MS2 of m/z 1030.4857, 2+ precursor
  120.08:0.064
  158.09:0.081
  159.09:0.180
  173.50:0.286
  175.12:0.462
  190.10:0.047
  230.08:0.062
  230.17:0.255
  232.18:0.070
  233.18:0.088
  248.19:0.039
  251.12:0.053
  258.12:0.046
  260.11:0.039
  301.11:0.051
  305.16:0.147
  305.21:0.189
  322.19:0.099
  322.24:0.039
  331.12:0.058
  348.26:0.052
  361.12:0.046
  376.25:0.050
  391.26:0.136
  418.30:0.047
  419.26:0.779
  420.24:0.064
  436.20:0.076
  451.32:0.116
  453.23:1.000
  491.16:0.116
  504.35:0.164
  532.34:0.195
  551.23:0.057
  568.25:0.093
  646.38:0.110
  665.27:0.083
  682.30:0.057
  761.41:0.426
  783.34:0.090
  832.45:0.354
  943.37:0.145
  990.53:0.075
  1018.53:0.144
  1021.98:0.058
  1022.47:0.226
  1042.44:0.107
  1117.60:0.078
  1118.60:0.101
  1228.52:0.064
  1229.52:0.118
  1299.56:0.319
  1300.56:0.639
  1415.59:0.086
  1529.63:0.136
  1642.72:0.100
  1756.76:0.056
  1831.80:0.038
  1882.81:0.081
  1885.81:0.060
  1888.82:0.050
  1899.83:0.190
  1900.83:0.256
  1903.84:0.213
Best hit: [TMTpro]-NINDAWVC[Carbamidomethyl]TNDMFR
Confidence: 99%
Elemental formula: C82[13C]7H135N23[15N]2O27S2
Calculated monoisotopic mass: 2058.9576 Da
Mass error: -0.4 ppm
Explained intensity: 65%
Cleavages seen: 13 of 13
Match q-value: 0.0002
Explained peaks:
  120.08:0.064 = imm F
  158.09:0.081 = y1-NH3
  159.09:0.180 = imm W
  173.50:0.286 = n/a
  175.12:0.462 = y1
  190.10:0.047 = n/a
  230.08:0.062 = int(ND)
  230.17:0.255 = n/a
  232.18:0.070 = n/a
  233.18:0.088 = n/a
  248.19:0.039 = n/a
  251.12:0.053 = n/a
  258.12:0.046 = int(AW)
  260.11:0.039 = int(VC[Carbamidomethyl])
  301.11:0.051 = int(NDA)
  305.16:0.147 = y2-NH3
  305.21:0.189 = tag ion
  322.19:0.099 = y2
  322.24:0.039 = n/a
  331.12:0.058 = int(TND)
  348.26:0.052 = n/a
  361.12:0.046 = int(NDM)
  376.25:0.050 = n/a
  391.26:0.136 = a1
  418.30:0.047 = n/a
  419.26:0.779 = b1
  420.24:0.064 = n/a
  436.20:0.076 = y3-NH3
  451.32:0.116 = n/a
  453.23:1.000 = y3
  491.16:0.116 = int(C[Carbamidomethyl]TND)
  504.35:0.164 = a2
  532.34:0.195 = b2
  551.23:0.057 = y4-NH3
  568.25:0.093 = y4
  646.38:0.110 = b3
  665.27:0.083 = y5-NH3
  682.30:0.057 = y5
  761.41:0.426 = b4
  783.34:0.090 = y6
  832.45:0.354 = b5
  943.37:0.145 = y7
  990.53:0.075 = a6
  1018.53:0.144 = b6
  1021.98:0.058 = p-NH3++
  1022.47:0.226 = n/a
  1042.44:0.107 = y8
  1117.60:0.078 = b7
  1118.60:0.101 = b7 iso1
  1228.52:0.064 = y9
  1229.52:0.118 = n/a
  1299.56:0.319 = y10
  1300.56:0.639 = n/a
  1415.59:0.086 = n/a
  1529.63:0.136 = n/a
  1642.72:0.100 = n/a
  1756.76:0.056 = n/a
  1831.80:0.038 = n/a
  1882.81:0.081 = n/a
  1885.81:0.060 = n/a
  1888.82:0.050 = n/a
  1899.83:0.190 = n/a
  1900.83:0.256 = n/a
  1903.84:0.213 = n/a

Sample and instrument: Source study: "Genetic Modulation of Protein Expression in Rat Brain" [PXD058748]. Sample source (organism): Rattus norvegicus. Sample conditions: material: whole brain. The sample was digested using trypsin. Instrument: Orbitrap Fusion; fragmentation: HCD.